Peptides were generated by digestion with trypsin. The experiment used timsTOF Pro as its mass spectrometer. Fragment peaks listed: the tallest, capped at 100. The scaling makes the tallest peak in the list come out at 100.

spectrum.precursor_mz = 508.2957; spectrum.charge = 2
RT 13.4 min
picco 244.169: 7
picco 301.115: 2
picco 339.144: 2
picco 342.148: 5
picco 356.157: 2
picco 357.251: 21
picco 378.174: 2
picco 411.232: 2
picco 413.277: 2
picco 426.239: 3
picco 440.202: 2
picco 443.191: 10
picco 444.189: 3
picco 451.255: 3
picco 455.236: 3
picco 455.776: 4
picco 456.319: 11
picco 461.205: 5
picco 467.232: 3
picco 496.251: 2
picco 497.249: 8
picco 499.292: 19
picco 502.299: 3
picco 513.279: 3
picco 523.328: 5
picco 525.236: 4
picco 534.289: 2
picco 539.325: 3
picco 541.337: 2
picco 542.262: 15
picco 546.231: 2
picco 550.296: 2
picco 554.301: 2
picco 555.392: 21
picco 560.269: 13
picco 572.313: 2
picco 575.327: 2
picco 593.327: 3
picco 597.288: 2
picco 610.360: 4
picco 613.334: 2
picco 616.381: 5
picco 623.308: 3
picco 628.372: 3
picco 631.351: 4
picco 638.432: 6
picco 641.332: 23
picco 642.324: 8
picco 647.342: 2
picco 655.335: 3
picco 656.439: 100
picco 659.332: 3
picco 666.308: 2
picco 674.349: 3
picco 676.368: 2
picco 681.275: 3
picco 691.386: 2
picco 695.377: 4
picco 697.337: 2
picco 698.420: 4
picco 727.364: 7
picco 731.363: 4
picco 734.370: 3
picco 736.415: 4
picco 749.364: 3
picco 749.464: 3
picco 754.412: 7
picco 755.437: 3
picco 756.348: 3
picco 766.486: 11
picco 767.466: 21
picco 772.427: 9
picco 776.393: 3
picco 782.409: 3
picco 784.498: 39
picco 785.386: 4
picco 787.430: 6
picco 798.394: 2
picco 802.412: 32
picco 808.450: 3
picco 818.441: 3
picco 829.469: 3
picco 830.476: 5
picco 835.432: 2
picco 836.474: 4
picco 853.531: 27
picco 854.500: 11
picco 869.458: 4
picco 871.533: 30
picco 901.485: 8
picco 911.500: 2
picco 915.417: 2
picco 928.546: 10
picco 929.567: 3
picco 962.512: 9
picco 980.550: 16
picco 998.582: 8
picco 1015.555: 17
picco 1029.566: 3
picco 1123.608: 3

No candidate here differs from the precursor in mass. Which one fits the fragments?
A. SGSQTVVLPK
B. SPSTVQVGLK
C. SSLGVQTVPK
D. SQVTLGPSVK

Answer: A
Looking at matched b and y ions, we get 13 for A, 2 for B, 5 for C and 2 for D.

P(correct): 0.99
Peaks accounted for:
mz,ion
244.17,y2
342.15,b4-H2O
357.25,y3
413.28,internal TVVL
443.19,b5-H2O
455.78,y9-H2O^2
456.32,y4
461.21,b5
499.29,precursor-H2O^2
542.26,b6-H2O
555.39,y5
560.27,b6
638.43,y6-H2O
641.33,b7-H2O
642.32,b7-NH3
656.44,y6
659.33,b7
754.41,b8-H2O
766.49,y7-H2O
767.47,y7-NH3
772.43,b8
784.50,y7
853.53,y8-H2O
854.50,y8-NH3
869.46,b9
871.53,y8
928.55,y9